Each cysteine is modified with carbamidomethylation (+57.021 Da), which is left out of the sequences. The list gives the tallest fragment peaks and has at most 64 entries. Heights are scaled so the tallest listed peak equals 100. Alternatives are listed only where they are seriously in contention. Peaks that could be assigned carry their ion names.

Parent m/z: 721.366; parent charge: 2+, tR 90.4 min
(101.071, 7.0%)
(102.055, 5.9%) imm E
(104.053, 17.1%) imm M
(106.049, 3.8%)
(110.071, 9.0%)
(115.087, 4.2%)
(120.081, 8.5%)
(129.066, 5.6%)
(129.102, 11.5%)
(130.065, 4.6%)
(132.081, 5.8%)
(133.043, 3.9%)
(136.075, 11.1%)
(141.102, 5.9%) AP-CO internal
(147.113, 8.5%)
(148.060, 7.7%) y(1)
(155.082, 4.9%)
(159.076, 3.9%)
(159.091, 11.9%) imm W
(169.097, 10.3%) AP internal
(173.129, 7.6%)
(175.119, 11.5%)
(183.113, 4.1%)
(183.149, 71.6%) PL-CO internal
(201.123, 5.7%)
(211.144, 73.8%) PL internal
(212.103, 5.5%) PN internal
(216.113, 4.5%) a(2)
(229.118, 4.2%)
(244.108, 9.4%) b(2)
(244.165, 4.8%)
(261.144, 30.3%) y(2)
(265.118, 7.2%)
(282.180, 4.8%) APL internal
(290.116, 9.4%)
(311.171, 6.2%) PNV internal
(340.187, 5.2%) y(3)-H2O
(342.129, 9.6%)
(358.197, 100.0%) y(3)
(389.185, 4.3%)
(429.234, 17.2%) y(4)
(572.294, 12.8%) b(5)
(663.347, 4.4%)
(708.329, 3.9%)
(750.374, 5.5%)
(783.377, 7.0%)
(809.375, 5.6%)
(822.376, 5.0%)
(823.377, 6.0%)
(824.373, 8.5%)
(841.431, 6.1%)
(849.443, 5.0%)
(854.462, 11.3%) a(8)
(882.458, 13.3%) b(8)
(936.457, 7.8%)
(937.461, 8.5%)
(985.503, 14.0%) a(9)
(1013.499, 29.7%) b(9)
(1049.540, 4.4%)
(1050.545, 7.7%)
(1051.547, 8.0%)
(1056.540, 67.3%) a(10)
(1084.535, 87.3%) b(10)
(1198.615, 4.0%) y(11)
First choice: GWATRPNVMAPLE - high, 99%
Mods: none; Elemental formula: C64H100N18O18S; Backbone bonds with an ion: 7 of 12; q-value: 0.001; Precursor neutral mass: 1440.717 Da; Specificity: one end was not made by the enzyme; Order taken from the database: G1-W2, A3-R5, P6-V8

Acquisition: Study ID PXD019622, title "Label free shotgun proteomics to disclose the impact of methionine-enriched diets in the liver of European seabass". The origin of the sample is Dicentrarchus labrax. Conditions of this sample: material: liver; time: 85 days of feeding. Digestion protease: trypsin. The spectra were recorded on Q Exactive.